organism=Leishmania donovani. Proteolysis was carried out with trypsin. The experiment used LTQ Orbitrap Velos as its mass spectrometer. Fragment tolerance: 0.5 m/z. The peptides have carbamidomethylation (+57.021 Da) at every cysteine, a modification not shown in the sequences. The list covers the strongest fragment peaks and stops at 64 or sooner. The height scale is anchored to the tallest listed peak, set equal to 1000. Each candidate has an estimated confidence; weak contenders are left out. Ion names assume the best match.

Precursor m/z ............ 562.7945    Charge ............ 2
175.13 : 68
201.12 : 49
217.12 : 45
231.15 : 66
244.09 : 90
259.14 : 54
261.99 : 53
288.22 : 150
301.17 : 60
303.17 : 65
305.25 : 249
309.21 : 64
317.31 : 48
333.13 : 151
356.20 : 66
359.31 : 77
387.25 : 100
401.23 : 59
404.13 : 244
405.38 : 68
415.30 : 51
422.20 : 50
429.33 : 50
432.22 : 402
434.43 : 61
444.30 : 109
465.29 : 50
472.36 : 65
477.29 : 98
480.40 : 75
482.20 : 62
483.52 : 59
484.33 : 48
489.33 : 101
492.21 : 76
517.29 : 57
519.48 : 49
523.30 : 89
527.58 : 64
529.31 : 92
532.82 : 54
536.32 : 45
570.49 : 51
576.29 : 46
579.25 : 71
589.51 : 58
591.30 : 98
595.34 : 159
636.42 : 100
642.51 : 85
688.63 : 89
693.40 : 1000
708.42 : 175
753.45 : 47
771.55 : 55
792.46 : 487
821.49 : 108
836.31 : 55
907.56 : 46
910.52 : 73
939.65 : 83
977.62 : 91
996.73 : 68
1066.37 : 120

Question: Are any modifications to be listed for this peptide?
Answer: No modifications to list.

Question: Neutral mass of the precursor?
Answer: The calculation (m/z − 1.00728) × 2 returns 1123.574 Da.

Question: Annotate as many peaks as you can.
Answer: 317.31 is y3 | 489.33 is y5 | 693.40 is y7 | 792.46 is y8 | 939.65 is y9 | 333.13 is b4 | 579.25 is b6 | 636.42 is b7 | 907.56 is b10 | 201.12 is y2-17 | 415.30 is y4-17 | 472.36 is y5-17 | 529.31 is y6-17 | 305.25 is a4 | 432.22 is b5 or y4

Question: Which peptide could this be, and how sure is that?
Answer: GAGFVFGGDVAK (prob. 0.99)

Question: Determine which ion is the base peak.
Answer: It is y7 at m/z 693.40: the last 7 residues (FGGDVAK), charge 1+.

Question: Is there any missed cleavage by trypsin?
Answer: Count: 0.

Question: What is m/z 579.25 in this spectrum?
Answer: The ion observed at m/z 579.25 is b6. It represents the first 6 residues (GAGFVF), charge 1+.

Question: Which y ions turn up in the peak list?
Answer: y3, y5, y7, y8 and y9.